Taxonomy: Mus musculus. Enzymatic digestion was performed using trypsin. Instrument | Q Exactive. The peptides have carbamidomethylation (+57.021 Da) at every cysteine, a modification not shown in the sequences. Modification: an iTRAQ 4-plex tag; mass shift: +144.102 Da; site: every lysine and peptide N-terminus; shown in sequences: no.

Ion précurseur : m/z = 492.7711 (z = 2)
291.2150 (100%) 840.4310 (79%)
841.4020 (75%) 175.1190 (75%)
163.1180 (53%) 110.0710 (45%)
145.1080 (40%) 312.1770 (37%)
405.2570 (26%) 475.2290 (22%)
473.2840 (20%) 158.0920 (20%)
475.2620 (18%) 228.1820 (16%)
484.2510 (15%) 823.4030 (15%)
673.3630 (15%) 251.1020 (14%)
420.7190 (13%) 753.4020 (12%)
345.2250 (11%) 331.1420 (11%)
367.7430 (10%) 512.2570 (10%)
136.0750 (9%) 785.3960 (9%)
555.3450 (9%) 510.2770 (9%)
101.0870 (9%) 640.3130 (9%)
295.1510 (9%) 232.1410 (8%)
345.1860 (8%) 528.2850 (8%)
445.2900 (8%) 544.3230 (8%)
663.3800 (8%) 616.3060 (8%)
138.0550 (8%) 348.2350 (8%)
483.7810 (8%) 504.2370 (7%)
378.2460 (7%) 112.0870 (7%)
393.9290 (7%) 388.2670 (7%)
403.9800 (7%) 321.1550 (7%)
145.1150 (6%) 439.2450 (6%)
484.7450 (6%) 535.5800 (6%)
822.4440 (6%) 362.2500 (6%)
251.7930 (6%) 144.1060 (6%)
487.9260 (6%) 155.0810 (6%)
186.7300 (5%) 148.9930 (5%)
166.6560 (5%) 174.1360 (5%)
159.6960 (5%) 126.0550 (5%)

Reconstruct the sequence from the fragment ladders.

The precursor at m/z 492.7711, charge 2+, has a neutral mass of 983.528 Da.

The y ions, taken from the C-terminus, build up from water plus a proton (19.018):
y1 175.1190: +156.1012 = R
y2 312.1770: +137.0580 = H
y4 512.2570: +200.0800 = a gap consistent with A + E
y5 640.3130: +128.0560 = Q
y6 753.4020: +113.0890 = L/I
Mass difference, last y ion to MH+: 231.13 = S with the terminal +144.10

Starting from a proton (1.007), the b series reads from the N-terminus:
b1 232.1410: +231.1337 = S with the terminal +144.10
b2 345.2250: +113.0840 = L/I
b3 473.2840: +128.0590 = Q
b4 544.3230: +71.0390 = A
b5 673.3630: +129.0400 = E
Step from the final b ion to the whole peptide (MH+ - H2O): 293.16 = a gap consistent with H + R

The matched peptide reads SLQAEHR and has a calculated mass of 983.527 Da. Note that the steps do not separate L from I.

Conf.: 99%
Peak labels:
110.07 immonium H
112.09 immonium R-NH3
145.11 intact tag
158.09 y1-NH3
175.12 y1
232.14 b1
295.15 y2-NH3
312.18 y2
345.23 b2
445.29 a3
473.28 b3
512.26 y4
544.32 b4
640.31 y5
673.36 b5
753.40 y6